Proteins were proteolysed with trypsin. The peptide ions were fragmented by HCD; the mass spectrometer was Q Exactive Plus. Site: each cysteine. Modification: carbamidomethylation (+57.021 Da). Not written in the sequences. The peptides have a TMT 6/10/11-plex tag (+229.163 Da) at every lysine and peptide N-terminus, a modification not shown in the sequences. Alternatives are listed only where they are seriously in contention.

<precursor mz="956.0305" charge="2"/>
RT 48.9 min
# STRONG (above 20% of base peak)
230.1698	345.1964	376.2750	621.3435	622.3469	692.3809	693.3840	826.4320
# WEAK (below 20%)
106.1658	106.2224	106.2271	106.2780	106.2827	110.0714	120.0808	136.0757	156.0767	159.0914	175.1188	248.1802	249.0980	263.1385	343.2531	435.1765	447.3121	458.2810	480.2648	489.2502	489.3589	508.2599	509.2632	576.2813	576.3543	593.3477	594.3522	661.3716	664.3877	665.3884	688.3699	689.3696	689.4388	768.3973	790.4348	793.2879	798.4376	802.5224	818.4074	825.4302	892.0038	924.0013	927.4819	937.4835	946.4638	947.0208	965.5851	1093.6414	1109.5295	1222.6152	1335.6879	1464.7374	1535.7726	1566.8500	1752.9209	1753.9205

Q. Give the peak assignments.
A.
376.2750: y1
447.3121: y2
576.3543: y3
689.4388: y4
802.5224: y5
965.5851: y6
1093.6414: y7
1566.8500: y12
345.1964: b1
489.2502: b3
576.2813: b4
689.3696: b5
818.4074: b6
946.4638: b7
1109.5295: b8
1222.6152: b9
1335.6879: b10
1464.7374: b11
1535.7726: b12
661.3716: a5
947.0208: precursor-H2O(2+)
136.0757: imm Y
230.1698: intact tag

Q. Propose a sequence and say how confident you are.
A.
  N[Deamidated]GSSIEQYILEAK (near certain, 99%)

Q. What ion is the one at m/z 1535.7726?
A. m/z 1535.7726: b12, the first 12 residues (NGSSIEQYILEA), charge 1+.